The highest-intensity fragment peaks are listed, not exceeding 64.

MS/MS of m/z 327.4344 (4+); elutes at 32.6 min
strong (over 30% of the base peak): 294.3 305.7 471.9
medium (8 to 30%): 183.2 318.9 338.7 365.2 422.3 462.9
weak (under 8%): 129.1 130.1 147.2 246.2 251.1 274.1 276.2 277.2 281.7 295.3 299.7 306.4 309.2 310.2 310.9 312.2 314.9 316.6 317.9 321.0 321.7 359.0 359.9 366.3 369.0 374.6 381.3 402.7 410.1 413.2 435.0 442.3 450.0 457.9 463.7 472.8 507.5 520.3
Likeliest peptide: YLKEHATVAFK (prob. 99%)
Calculated mass: 1305.7081 Da
Precursor error: +0.3 ppm
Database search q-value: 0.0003
Precursor neutral mass: 1305.708 Da
Peak assignments: y3++ 183.2, y2 294.3, y6++ 318.9, y3 365.2, y3 13C 366.3, b7++ 422.3, b8-H2O++ 462.9, b8++ 471.9

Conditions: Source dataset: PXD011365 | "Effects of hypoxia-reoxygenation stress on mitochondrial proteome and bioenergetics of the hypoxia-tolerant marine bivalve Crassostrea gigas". The sample was taken from Magallana gigas. Experimental condition: material: gill mitochondria; extract: phosphoprotein-enriched mitochondrial proteins. The protease here was trypsin. Fragmentation type: CID. Expect fragment mass errors of up to 0.5 m/z.